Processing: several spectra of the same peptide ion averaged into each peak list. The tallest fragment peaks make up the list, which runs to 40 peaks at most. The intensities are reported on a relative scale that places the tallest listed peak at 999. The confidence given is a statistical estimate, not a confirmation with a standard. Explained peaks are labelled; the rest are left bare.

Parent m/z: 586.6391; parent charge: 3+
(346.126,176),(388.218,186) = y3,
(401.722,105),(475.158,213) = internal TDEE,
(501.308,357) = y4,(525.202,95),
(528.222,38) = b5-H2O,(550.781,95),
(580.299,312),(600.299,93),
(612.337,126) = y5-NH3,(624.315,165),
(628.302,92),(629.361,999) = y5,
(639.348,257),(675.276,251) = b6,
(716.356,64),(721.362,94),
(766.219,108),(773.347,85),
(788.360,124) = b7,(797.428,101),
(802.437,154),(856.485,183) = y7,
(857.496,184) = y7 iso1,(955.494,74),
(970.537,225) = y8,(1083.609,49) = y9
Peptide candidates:
  SLTDEEINNLQLNVR	good, 90%
Modified residues: none
Formula: C73H124N22O28
Share of listed intensity explained: 59%

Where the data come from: Sampled organism(s): Zea mays. Note that fragmentation was by CID.